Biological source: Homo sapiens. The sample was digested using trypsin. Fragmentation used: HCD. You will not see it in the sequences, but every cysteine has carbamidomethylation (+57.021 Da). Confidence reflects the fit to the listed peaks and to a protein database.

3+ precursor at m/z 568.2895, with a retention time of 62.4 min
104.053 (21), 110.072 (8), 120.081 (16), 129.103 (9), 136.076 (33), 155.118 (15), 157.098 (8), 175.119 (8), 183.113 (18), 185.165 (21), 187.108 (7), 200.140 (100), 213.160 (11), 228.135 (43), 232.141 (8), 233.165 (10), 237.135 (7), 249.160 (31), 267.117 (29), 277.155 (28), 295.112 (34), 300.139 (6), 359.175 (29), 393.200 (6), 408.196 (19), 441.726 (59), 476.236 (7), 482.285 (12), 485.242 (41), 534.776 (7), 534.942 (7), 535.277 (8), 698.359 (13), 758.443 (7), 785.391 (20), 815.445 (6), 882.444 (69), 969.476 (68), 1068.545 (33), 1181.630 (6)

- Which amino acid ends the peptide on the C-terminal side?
  Arginine, R.

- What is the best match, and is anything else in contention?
  NLMYLVSPSSEHLGR (prob. 0.99)

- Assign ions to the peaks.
  y1: 175.119
y2: 232.141
y4: 482.285
y6: 698.359
y7: 785.391
y7(2+): 393.200
y8: 882.444
y8(2+): 441.726
y9: 969.476
y9(2+): 485.242
y10: 1068.545
y10(2+): 534.776
y11: 1181.630
b2: 228.135
b3: 359.175
y9-H2O(2+): 476.236
a2: 200.140
int(LV-CO): 185.165
int(VS): 187.108
int(LV): 213.160
int(YL-CO): 249.160
int(MY-CO): 267.117
int(YL): 277.155
int(MY): 295.112
int(LMY): 408.196
immonium M: 104.053
immonium H: 110.072
immonium Y: 136.076
y10(2+) iso1: 535.277

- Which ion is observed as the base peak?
  m/z 200.140 corresponds to a2, i.e. the first 2 residues (NL), charge 1+, minus CO.